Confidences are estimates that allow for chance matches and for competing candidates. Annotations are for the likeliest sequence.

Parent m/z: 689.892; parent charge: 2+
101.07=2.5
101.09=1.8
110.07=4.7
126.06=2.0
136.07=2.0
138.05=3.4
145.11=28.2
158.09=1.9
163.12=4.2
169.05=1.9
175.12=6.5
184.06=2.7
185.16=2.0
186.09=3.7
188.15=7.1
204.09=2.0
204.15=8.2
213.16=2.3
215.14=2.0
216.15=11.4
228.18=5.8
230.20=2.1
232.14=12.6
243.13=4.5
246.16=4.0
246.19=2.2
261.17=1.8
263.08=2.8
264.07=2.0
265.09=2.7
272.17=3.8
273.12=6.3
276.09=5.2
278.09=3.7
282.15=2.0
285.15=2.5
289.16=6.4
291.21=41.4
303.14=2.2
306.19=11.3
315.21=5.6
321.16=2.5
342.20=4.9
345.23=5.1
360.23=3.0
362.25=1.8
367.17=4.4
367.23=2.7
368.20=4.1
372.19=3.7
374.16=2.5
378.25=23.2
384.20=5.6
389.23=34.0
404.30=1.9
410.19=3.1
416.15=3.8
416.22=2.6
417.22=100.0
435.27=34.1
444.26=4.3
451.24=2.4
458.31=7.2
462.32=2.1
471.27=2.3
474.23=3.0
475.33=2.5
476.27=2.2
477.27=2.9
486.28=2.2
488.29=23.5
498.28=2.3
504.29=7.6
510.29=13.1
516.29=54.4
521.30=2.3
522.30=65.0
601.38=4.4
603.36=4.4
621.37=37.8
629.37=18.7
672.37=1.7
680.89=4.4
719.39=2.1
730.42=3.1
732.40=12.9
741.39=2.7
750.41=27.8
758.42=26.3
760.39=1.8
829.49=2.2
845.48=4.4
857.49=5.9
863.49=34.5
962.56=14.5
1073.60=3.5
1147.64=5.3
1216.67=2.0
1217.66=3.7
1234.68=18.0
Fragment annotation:
- y(1), 291.21
- y(2), 378.25
- y(3), 435.27
- y(4), 522.30
- y(5), 621.37
- y(6), 750.41
- y(7), 863.49
- y(8), 962.56
- y(10), 1147.64
- b(1), 232.14
- b(2), 289.16
- b(3), 417.22
- b(4), 516.29
- b(5), 629.37
- b(6), 758.42
- b(7), 857.49
- y(2)-H2O, 360.23
- y(4)-H2O, 504.29
- y(5)-H2O, 603.36
- y(6)-H2O, 732.40
- y(7)-H2O, 845.48
- y(9)-NH3, 1073.60
- b(4)-H2O, 498.28
- b(6)-NH3, 741.39
- a(1), 204.15
- a(2), 261.17
- a(3), 389.23
- a(4), 488.29
- a(5), 601.38
- a(6), 730.42
- a(7), 829.49
- precursor-H2O^2+, 680.89
- internal-GQ-CO, 158.09
- internal-VL-CO, 185.16
- internal-GQ, 186.09
- internal-VL, 213.16
- internal-LE-CO, 215.14
- internal-LE, 243.13
- internal-GQV, 285.15
- internal-VLE, 342.20
- immonium Q, 101.07
- whole tag, 145.11
Putative IDs:
#1 (+144.10)-SGQVLEVSGSK(+144.10) [99%]
Mods: an iTRAQ 4-plex tag on the N-terminus and an iTRAQ 4-plex tag on K11
Molecular formula: C53[13C]6H103N15[15N]2O20
Monoisotopic mass: 1377.7707 Da
Intensity explained: 75%
Backbone bonds with an ion: 10 of 10
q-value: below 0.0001
From protein: V-type proton ATPase subunit B, brain isoform (Atp6v1b2, P62814)
Position in protein: 83-93
Taxon: Mus musculus
Stretches of unproven order: none

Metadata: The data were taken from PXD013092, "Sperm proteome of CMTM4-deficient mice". This one is from Mus musculus. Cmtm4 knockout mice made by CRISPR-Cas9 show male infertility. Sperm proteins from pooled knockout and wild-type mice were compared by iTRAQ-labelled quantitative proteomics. Conditions of this sample: material: sperm; itraq mix: Cmtm4 knockout and wild type. Digestion was done with trypsin. Instrument = Q Exactive.